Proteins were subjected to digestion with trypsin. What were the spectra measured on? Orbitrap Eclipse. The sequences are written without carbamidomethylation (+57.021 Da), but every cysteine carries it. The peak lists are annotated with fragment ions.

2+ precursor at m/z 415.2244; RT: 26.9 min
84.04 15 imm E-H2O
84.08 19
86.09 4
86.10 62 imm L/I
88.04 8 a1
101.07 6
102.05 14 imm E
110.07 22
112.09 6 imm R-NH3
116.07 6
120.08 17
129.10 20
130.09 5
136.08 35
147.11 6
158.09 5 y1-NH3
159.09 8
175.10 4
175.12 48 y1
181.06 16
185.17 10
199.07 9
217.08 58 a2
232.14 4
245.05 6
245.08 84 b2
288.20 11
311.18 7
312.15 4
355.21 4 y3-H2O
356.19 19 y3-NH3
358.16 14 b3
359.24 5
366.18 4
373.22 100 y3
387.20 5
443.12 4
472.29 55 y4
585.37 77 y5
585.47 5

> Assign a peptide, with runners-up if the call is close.
1) DELVPTR (confidence 0.98)

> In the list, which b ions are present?
b2 and b3.

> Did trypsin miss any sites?
Zero.

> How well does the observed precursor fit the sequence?
Error +0.1 ppm vs. calculated m/z 415.2243.

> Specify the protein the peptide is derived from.
Phospholipase/carboxylesterase (TGME49_254690, S8FDB7), residues 268 to 274.